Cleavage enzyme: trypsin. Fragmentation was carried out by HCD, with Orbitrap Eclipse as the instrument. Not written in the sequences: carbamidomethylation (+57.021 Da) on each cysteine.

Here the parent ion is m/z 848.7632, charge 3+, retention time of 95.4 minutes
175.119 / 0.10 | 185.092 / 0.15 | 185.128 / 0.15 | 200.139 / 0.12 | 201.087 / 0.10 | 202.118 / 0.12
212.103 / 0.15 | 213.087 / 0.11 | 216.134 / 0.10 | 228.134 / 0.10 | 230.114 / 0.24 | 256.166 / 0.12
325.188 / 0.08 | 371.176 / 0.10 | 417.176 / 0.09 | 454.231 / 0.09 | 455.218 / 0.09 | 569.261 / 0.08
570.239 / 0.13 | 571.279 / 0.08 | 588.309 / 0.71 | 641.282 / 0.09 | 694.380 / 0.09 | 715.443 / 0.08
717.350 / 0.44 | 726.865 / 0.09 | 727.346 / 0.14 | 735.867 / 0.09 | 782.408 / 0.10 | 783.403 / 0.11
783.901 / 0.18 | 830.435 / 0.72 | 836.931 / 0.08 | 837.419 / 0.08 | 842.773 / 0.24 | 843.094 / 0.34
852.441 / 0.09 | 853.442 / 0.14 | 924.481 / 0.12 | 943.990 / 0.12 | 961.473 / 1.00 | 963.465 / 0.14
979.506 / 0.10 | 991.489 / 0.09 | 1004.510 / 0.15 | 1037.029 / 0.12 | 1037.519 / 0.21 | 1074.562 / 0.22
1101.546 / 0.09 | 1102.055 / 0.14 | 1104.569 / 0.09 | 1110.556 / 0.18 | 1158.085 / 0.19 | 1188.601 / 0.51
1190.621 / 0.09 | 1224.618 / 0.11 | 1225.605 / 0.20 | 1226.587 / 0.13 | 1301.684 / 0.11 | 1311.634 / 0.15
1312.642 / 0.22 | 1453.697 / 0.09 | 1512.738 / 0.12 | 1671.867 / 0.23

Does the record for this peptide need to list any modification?
No, none.

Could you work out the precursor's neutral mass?
It comes to 2543.268 Da, via (m/z − 1.00728) × 3.

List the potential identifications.
QTLEDASKPCLINIMIEPQSTR, 99%

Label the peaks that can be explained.
175.119 -> y1, 200.139 -> int(IN-28), 202.118 -> a2, 212.103 -> b2-18, 213.087 -> b2-17, 216.134 -> int(SK), 228.134 -> int(IN), 230.114 -> b2, 325.188 -> b3-18, 371.176 -> int(PCL), 454.231 -> b4-18, 455.218 -> b4-17, 569.261 -> b5-18, 570.239 -> b5-17, 571.279 -> y5-17, 588.309 -> y5, 641.282 -> b6-17, 717.350 -> y6, 726.865 -> b13-18^2+, 727.346 -> b13-17^2+, 735.867 -> b13^2+, 783.403 -> b14-18^2+, 783.901 -> b14-17^2+, 830.435 -> y7, 843.094 -> parent-17^3+, 943.990 -> y16^2+, 961.473 -> y8, 979.506 -> y17^2+, 1037.029 -> y18^2+, 1074.562 -> y9, 1101.546 -> y19^2+, 1102.055 -> y19^2+ 13C, 1158.085 -> y20^2+, 1188.601 -> y10, 1301.684 -> y11, 1453.697 -> b13-17, 1671.867 -> y14

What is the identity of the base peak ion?
The signal at m/z 961.473 is annotated y8: the last 8 residues (MIEPQSTR), charge 1+.